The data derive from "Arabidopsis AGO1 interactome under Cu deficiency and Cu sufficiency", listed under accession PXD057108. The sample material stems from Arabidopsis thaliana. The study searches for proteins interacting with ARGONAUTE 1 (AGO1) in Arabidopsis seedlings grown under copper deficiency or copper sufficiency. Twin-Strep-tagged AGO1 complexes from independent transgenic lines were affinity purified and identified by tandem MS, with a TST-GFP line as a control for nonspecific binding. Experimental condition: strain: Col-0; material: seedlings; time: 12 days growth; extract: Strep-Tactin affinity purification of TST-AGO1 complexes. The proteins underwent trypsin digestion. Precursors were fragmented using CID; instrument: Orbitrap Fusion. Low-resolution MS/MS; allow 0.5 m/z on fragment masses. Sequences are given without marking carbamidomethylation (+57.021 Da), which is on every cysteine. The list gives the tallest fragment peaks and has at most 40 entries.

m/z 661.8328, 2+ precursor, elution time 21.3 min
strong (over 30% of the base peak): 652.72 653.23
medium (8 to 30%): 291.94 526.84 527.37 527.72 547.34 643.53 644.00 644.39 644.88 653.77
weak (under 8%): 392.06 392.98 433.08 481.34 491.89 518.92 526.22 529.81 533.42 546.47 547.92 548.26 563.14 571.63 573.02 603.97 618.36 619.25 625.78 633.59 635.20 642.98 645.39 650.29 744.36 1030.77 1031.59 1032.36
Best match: QQANHAAEAINR
Conf.: highly likely
Runners-up: none
Modified residues: none
Calculated mass: 1321.6487 Da
Precursor error: +1.8 ppm
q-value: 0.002
Neutral mass: 1321.651 Da
Stretches of unproven order: Q1-H5, A7-R12
Labelled peaks: 744.36: y7 | 650.29: b6 | 653.23: parent-H2O^2